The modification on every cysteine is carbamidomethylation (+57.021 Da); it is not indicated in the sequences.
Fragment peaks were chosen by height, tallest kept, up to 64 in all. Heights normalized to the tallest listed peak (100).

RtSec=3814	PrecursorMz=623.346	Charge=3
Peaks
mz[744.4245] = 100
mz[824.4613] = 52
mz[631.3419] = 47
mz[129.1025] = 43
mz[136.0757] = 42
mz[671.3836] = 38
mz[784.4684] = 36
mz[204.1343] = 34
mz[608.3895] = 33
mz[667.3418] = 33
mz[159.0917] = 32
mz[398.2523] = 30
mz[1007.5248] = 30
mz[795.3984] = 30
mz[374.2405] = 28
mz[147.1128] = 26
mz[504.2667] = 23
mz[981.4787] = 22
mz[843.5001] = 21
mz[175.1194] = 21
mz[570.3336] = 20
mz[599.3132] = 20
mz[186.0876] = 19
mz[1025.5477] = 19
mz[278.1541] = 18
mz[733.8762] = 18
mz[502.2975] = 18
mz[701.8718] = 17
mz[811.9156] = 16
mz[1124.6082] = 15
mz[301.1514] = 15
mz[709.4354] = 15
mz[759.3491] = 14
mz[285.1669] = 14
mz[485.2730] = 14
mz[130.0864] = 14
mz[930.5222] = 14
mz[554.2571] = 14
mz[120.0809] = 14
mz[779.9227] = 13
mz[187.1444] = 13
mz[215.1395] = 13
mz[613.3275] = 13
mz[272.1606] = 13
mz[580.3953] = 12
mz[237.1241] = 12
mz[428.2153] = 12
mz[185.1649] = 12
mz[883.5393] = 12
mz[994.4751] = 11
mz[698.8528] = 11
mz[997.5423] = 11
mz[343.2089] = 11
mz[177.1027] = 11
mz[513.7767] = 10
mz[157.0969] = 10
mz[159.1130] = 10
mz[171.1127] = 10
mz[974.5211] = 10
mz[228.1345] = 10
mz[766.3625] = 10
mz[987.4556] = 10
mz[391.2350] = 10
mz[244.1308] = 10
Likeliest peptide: QRIPLTDNSVIEQGLGK (0.99)
Monoisotopic mass: 1867.0163 Da
Matched intensity: 56%
Cleavages seen: 14 of 16
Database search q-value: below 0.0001
Source protein: PRONE domain-containing protein (A0A3Q7JCN9)
Residues: 645-661
Neutral mass: 1867.016 Da
Order not shown by the fragments: Q1-R2, P4-L5
Identified fragments: y1 147.1128, y2 204.1343, y3^2 159.1130, y4 374.2405, y5 502.2975, y6 631.3419, y7 744.4245, y8 843.5001, y9 930.5222, b2 285.1669, b3 398.2523, b5 608.3895, b6 709.4354, b7 824.4613, b9 1025.5477, b10 1124.6082, y1-H2O 129.1025, y1-NH3 130.0864, y5-NH3 485.2730, y6-H2O 613.3275, b9-H2O 1007.5248, b9-H2O^2 504.2667, a5 580.3953, a9 997.5423, int. GL 171.1127, int. QG 186.0876, int. LT-CO 187.1444, int. LT 215.1395, int. GLG 228.1345, int. NSV 301.1514, int. IEQG 428.2153

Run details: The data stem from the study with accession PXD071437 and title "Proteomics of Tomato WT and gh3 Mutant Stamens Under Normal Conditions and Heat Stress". Taxonomy: Solanum lycopersicum. Conditions of this sample: strain: Micro-Tom; material: stamens from 10 mm floral buds. Proteolytic enzyme: trypsin. MS used: Q Exactive.